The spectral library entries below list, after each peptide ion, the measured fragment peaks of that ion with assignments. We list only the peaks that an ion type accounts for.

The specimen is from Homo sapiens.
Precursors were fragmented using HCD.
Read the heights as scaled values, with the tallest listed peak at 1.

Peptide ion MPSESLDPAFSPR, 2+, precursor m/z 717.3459
'120.083' '0.032' [imm F]
'167.083' '0.038' [int(PS-H2O)]
'175.121' '0.022' [y1]
'185.094' '0.041' [int(PS)]
'201.107' '0.031' [a2]
'229.103' '0.022' [b2]
'255.146' '0.026' [y2-NH3]
'272.174' '0.025' [y2]
'298.124' '0.026' [b3-H2O]
'316.136' '0.044' [b3]
'359.207' '0.090' [y3]
'629.283' '0.043' [int(PSESLD)]
'651.817' '0.042' [y12 2+]
'674.367' '1.000' [y6]
'760.329' '0.029' [b7]
'789.399' '0.115' [y7]
'989.513' '0.137' [y9]
'1118.551' '0.096' [y10]
'1205.595' '0.123' [y11]
Match probability: 0.99

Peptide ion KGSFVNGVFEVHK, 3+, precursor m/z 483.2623
'102.056' '0.105' [imm E]
'110.072' '1.000' [imm H]
'120.081' '0.914' [imm F]
'129.103' '0.582' [y1-H2O]
'130.087' '0.190' [y1-NH3]
'147.113' '0.186' [y1]
'169.098' '0.053' [b2-NH3]
'172.072' '0.060' [int(NG)]
'186.124' '0.078' [b2]
'209.140' '0.055' [int(VH-CO)]
'237.135' '0.172' [int(VH)]
'249.125' '0.061' [int(FE-CO)]
'255.146' '0.067' [b3-H2O]
'256.130' '0.042' [b3-NH3]
'266.162' '0.254' [y2-H2O]
'271.142' '0.041' [int(VNG)]
'277.119' '0.128' [int(FE)]
'284.172' '0.277' [y2]
'330.180' '0.052' [y5 2+]
'366.178' '0.053' [int(EVH)]
'383.242' '0.117' [y3]
'402.213' '0.053' [b4-H2O]
'420.226' '0.187' [b4]
'491.299' '0.071' [a5]
'512.286' '0.097' [y4]
'513.248' '0.071' [int(FEVH)]
'519.294' '0.161' [b5]
'616.307' '0.041' [b6-NH3]
'659.351' '0.265' [y5]
'672.342' '0.069' [b7-H2O]
'673.335' '0.054' [b7-NH3]
'690.354' '0.116' [b7]
Match probability: 0.99

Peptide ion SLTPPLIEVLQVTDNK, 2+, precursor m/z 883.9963
'101.071' '0.012' [imm Q]
'102.055' '0.012' [imm E]
'129.102' '0.045' [y1-H2O]
'130.087' '0.011' [y1-NH3]
'147.112' '0.033' [y1]
'171.112' '0.030' [int(TP-CO)]
'173.129' '0.063' [a2]
'181.096' '0.013' [int(TP-H2O)]
'183.148' '0.015' [int(PL-CO)]
'197.127' '0.014' [int(LT-H2O)]
'199.106' '0.016' [int(TP)]
'201.123' '0.099' [b2]
'211.143' '0.014' [int(PL)]
'215.138' '0.016' [int(LT)]
'261.155' '0.080' [y2]
'284.158' '0.015' [b3-H2O]
'302.169' '0.014' [b3]
'308.195' '0.050' [int(PPL)]
'376.181' '0.019' [y3]
'421.279' '0.051' [int(PPLI)]
'477.230' '0.065' [y4]
'550.320' '0.014' [int(PPLIE)]
'576.295' '0.018' [y5]
'649.391' '0.021' [int(PPLIEV)]
'684.887' '0.058' [y12 2+]
'704.351' '0.018' [y6]
'722.440' '0.013' [b7]
'724.904' '0.018' [y13-NH3 2+]
'733.416' '1.000' [y13 2+]
'774.938' '0.014' [y14-H2O 2+]
'817.435' '0.039' [y7]
'874.986' '0.011' [precursor-H2O 2+]
'916.500' '0.018' [y8]
'1045.546' '0.082' [y9]
'1368.783' '0.071' [y12]
'1465.797' '0.051' [y13]
Match probability: 0.99

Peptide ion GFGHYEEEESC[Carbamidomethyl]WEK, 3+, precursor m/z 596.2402
'102.055' '0.660' [imm E]
'110.072' '0.069' [imm H]
'120.081' '1.000' [imm F]
'129.103' '0.339' [y1-H2O]
'130.086' '0.301' [y1-NH3]
'133.043' '0.071' [imm C(cam)]
'136.076' '0.330' [imm Y]
'147.113' '0.429' [y1]
'159.092' '0.219' [imm W]
'177.102' '0.567' [a2]
'195.089' '0.242' [int(GH)]
'241.081' '0.269' [int(EE-H2O)]
'258.144' '0.194' [y2-H2O]
'259.094' '0.132' [int(EE)]
'276.157' '0.271' [y2]
'358.152' '0.117' [int(GHY)]
'399.178' '0.049' [b4]
'462.236' '0.253' [y3]
'475.192' '0.061' [b8 2+]
'487.192' '0.059' [int(GHYE)]
'530.703' '0.044' [b9-H2O 2+]
'562.233' '0.061' [b5]
'622.266' '0.178' [y4]
'663.288' '0.054' [a6]
'691.281' '0.288' [b6]
'709.297' '0.692' [y5]
'791.812' '0.143' [y12 2+]
'802.307' '0.152' [b7-H2O]
'820.327' '0.537' [b7]
'838.343' '0.409' [y6]
'931.351' '0.067' [b8-H2O]
'949.367' '0.282' [b8]
'967.379' '0.133' [y7]
Match probability: 0.99

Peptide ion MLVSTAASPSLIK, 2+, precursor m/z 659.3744
'104.053' '0.112' [imm M]
'129.102' '0.188' [y1-H2O]
'130.086' '0.136' [y1-NH3]
'145.097' '0.053' [int(TA-CO)]
'147.113' '0.318' [y1]
'155.080' '0.051' [int(TA-H2O)]
'173.091' '0.107' [int(TA)]
'173.128' '0.090' [int(SL-CO)]
'183.113' '0.038' [int(SL-H2O)]
'185.165' '0.104' [int(LV-CO)]
'187.107' '0.102' [int(VS)]
'201.123' '0.144' [int(SL)]
'213.159' '0.052' [int(LV)]
'217.137' '1.000' [a2]
'245.131' '0.936' [b2]
'260.195' '0.112' [y2]
'344.199' '0.143' [b3]
'557.365' '0.245' [y5]
'644.394' '0.144' [y6]
'715.434' '0.283' [y7]
'786.477' '0.303' [y8]
'887.518' '0.199' [y9]
'974.547' '0.480' [y10]
'1073.617' '0.323' [y11]
Match probability: 0.99